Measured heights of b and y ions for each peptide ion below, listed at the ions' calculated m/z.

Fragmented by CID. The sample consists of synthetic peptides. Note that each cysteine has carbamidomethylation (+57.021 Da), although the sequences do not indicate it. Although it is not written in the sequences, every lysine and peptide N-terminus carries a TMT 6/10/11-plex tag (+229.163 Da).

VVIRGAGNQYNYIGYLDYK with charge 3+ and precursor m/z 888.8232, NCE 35
329.239 = 5 b1, 376.276 = 14 y1, 377.760 = 3 b5(2+), 384.229 = 1 y4(2+), 413.279 = 1 b6(2+),
428.307 = 5 b2, 498.811 = 4 b8(2+), 539.339 = 79 y2, 541.391 = 5 b3, 550.813 = 2 y7(2+),
562.841 = 11 b9(2+), 632.345 = 1 y8(2+), 644.372 = 8 b10(2+), 654.366 = 32 y3, 689.366 = 2 y9(2+),
697.492 = 3 b4, 701.394 = 82 b11(2+), 754.514 = 3 b5, 767.450 = 25 y4, 770.898 = 2 y10(2+),
782.925 = 67 b12(2+), 825.551 = 22 b6, 834.927 = 4 y11(2+), 839.467 = 77 b13(2+), 867.978 = 70 b14(2+),
920.459 = 1 y13(2+), 930.513 = 16 y5, 949.510 = 35 b15(2+), 987.535 = 72 y6, 996.615 = 4 b8,
1006.052 = 24 b16(2+), 1062.539 = 5 y16(2+), 1063.565 = 100 b17(2+), 1100.619 = 22 y7, 1119.081 = 3 y17(2+),
1124.674 = 5 b9, 1145.097 = 4 b18(2+), 1168.615 = 16 y18(2+), 1263.682 = 6 y8, 1287.737 = 6 b10,
1377.725 = 4 y9, 1401.780 = 6 b11, 1540.788 = 2 y10, 1564.843 = 4 b12, 1677.927 = 2 b13,
1734.949 = 2 b14

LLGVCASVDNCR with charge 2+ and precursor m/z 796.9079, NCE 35
335.150 = 2 y2, 343.254 = 32 b1, 375.664 = 2 y6(2+), 449.193 = 97 y3, 456.338 = 21 b2,
491.197 = 4 y8(2+), 513.360 = 28 b3, 540.732 = 2 y9(2+), 564.219 = 13 y4, 569.242 = 1 y10(2+),
612.428 = 25 b4, 625.784 = 5 y11(2+), 663.288 = 10 y5, 750.320 = 16 y6, 772.459 = 17 b5,
821.357 = 13 y7, 843.496 = 18 b6, 930.528 = 17 b7, 981.388 = 29 y8, 1029.596 = 15 b8,
1080.456 = 15 y9, 1137.478 = 36 y10, 1144.623 = 100 b9, 1250.562 = 30 y11, 1258.666 = 4 b10,
1418.697 = 6 b11

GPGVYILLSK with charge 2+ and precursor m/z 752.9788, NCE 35
287.192 = 26 b1, 376.276 = 39 y1, 384.244 = 2 b2, 441.266 = 18 b3, 463.308 = 92 y2,
540.334 = 60 b4, 576.392 = 70 y3, 609.887 = 9 y9(2+), 689.476 = 93 y4, 703.398 = 59 b5,
802.560 = 50 y5, 816.482 = 71 b6, 929.566 = 69 b7, 965.623 = 100 y6, 1042.650 = 59 b8,
1064.692 = 8 y7, 1121.713 = 5 y8, 1129.682 = 27 b9, 1218.766 = 55 y9

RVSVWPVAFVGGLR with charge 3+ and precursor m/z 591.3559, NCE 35
173.116 = 1 y3(2+), 175.119 = 2 y1, 193.639 = 3 b1(2+), 243.174 = 3 b2(2+), 286.690 = 5 b3(2+),
288.203 = 2 y2, 336.224 = 9 b4(2+), 345.224 = 4 y3, 386.271 = 3 b1, 402.246 = 30 y4,
429.263 = 48 b5(2+), 458.274 = 26 y9(2+), 477.790 = 56 b6(2+), 485.340 = 4 b2, 501.314 = 41 y5,
527.324 = 72 b7(2+), 551.314 = 8 y10(2+), 562.843 = 100 b8(2+), 572.372 = 59 b3, 636.377 = 66 b9(2+),
644.364 = 3 y12(2+), 648.383 = 51 y6, 671.440 = 18 b4, 685.911 = 19 b10(2+), 714.422 = 22 b11(2+),
719.420 = 94 y7, 742.932 = 33 b12(2+), 799.474 = 16 b13(2+), 818.488 = 29 y8, 857.519 = 39 b5,
915.541 = 52 y9, 1053.641 = 2 b7, 1101.620 = 3 y10, 1124.678 = 2 b8, 1200.689 = 1 y11,
1271.746 = 2 b9, 1287.721 = 2 y12

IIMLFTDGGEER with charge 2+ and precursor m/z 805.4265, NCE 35
304.162 = 22 y2, 331.641 = 2 y6(2+), 343.254 = 66 b1, 382.164 = 1 y7(2+), 433.204 = 74 y3,
455.699 = 3 y8(2+), 456.338 = 25 b2, 490.226 = 5 y4, 512.241 = 4 y9(2+), 547.247 = 100 y5,
577.761 = 5 y10(2+), 587.379 = 35 b3, 634.303 = 5 y11(2+), 662.274 = 9 y6, 700.463 = 32 b4,
763.322 = 23 y7, 847.531 = 18 b5, 910.390 = 26 y8, 948.579 = 14 b6, 1023.474 = 24 y9,
1063.606 = 93 b7, 1120.627 = 7 b8, 1154.515 = 35 y10, 1177.649 = 33 b9, 1267.599 = 100 y11,
1306.691 = 25 b10, 1435.734 = 16 b11

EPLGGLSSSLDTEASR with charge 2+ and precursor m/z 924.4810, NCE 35
333.188 = 9 y3, 359.213 = 40 b1, 456.266 = 5 b2, 462.231 = 2 y4, 563.278 = 69 y5,
569.350 = 10 b3, 626.371 = 8 b4, 678.305 = 6 y6, 683.393 = 10 b5, 745.378 = 16 y15(2+),
791.389 = 4 y7, 796.477 = 13 b6, 878.421 = 7 y8, 883.509 = 8 b7, 965.453 = 10 y9,
970.541 = 4 b8, 1052.485 = 21 y10, 1057.573 = 5 b9, 1165.570 = 5 y11, 1170.657 = 6 b10,
1222.591 = 13 y12, 1279.612 = 23 y13, 1285.684 = 66 b11, 1386.731 = 3 b12, 1392.697 = 4 y14,
1489.749 = 100 y15, 1515.774 = 11 b13, 1586.811 = 4 b14, 1673.843 = 4 b15